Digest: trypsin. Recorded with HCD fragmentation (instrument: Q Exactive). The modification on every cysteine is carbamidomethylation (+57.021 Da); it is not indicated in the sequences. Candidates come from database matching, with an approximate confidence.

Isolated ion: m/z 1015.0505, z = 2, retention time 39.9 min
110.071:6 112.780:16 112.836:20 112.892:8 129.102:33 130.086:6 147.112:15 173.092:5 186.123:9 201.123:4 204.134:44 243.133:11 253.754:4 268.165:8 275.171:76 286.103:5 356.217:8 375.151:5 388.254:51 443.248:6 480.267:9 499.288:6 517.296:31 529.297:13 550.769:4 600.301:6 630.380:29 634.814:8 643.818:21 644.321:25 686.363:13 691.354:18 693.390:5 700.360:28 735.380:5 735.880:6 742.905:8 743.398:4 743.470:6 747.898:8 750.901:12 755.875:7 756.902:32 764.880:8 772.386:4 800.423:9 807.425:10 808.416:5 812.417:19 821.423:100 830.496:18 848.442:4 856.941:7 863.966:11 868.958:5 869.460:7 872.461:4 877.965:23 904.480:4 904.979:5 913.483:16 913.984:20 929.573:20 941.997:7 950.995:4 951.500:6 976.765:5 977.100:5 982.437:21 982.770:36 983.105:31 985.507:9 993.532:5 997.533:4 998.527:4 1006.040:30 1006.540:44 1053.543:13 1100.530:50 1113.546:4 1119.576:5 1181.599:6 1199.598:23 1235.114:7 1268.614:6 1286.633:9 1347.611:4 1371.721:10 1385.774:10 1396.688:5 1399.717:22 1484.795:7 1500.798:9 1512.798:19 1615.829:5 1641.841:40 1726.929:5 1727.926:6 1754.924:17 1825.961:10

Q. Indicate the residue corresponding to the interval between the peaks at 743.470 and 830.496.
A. Delta = 87.026; match: serine (S) (residue mass 87.032).

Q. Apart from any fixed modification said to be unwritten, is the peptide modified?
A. No, there is none to report.

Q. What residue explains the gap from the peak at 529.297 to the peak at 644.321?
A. Measured gap 115.024 versus residue mass 115.027: a match to aspartate (D).

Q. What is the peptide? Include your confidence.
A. ATLKDDRGQDVSILEIAGK (high)

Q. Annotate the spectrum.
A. 821.423 [b15 2+]; 275.171 [y3]; 388.254 [y4]; 1100.530 [b10]; 204.134 [y2]; 1006.540 [precursor-NH3 2+]; 1641.841 [b15]; 129.102 [y1-H2O]; 756.902 [b14 2+]; 517.296 [y5]; 1006.040 [precursor-H2O 2+]; 630.380 [y6]; 700.360 [b13 2+]; 644.321 [b6]; 1199.598 [b11]; 877.965 [b16 2+]; 1399.717 [b13]; 643.818 [b12 2+]; 913.984 [b17 2+ 13C]; 929.573 [y9]; 1512.798 [b14]; 812.417 [b15-H2O 2+]; 691.354 [b13-H2O 2+]; 830.496 [y8]; 1754.924 [b16]; 913.483 [b17 2+]; 147.112 [y1]; 529.297 [b5]; 750.901 [y14 2+]; 243.133 [internal LE]; 1825.961 [b17]; 1371.721 [a13]; 1385.774 [y13]; 800.423 [b7]; 186.123 [y2-H2O]; 1286.633 [b12]; 985.507 [b9]; 1500.798 [y14]; 747.898 [b14-H2O 2+]; 634.814 [b12-H2O 2+]; 268.165 [b3-H2O]; 356.217 [internal ILE]; 941.997 [b18 2+]; 869.460 [b16-NH3 2+]; 1484.795 [a14]; 600.301 [b11 2+]; 130.086 [y1-NH3]; 743.470 [y7]; 443.248 [internal SILE]; 1268.614 [b12-H2O]; 499.288 [y5-H2O]; 1727.926 [a16 13C]; 904.979 [b17-NH3 2+]; 868.958 [b16-H2O 2+]; 173.092 [b2]; 1726.929 [a16]; 808.416 [y15 2+]; 1615.829 [y15]; 693.390 [y13 2+]; 550.769 [b10 2+]; 201.123 [internal SI]; 904.480 [b17-H2O 2+]; 872.461 [y16 2+]